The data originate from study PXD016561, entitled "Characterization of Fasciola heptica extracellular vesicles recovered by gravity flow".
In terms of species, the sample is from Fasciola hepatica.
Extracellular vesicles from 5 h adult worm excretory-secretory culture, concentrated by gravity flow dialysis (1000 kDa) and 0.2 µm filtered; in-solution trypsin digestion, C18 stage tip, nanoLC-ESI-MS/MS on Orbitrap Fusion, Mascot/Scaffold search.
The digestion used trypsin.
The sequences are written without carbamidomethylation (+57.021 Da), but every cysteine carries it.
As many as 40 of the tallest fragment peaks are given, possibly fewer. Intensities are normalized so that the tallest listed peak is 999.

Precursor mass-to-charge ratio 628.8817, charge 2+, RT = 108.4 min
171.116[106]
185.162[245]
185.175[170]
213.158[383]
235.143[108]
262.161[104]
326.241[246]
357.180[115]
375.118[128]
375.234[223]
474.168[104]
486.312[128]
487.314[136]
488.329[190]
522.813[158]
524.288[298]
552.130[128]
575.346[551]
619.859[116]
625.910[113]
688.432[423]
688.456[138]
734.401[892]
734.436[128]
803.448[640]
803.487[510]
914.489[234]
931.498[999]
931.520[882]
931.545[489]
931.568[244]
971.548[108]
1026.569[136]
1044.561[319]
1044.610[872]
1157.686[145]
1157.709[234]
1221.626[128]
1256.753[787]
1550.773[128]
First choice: VLIQDLSLTVR
Estimated probability: 99%
Modifications: none
Chemical formula: C56H101N15O17
Calculated monoisotopic mass: 1255.7500 Da
Backbone bonds with an ion: 8 of 10
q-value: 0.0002
Organism: Fasciola hepatica
Neutral mass: 1255.749 Da
Assignments: a2 185.162 | b2 213.158 | b3 326.241 | y3 375.234 | y4 488.329 | y9^2+ 522.813 | y5 575.346 | y6 688.432 | y7 803.448 | y8-17 914.489 | y8 931.520 | y9 1044.610 | y10 1157.686 | precursor 1256.753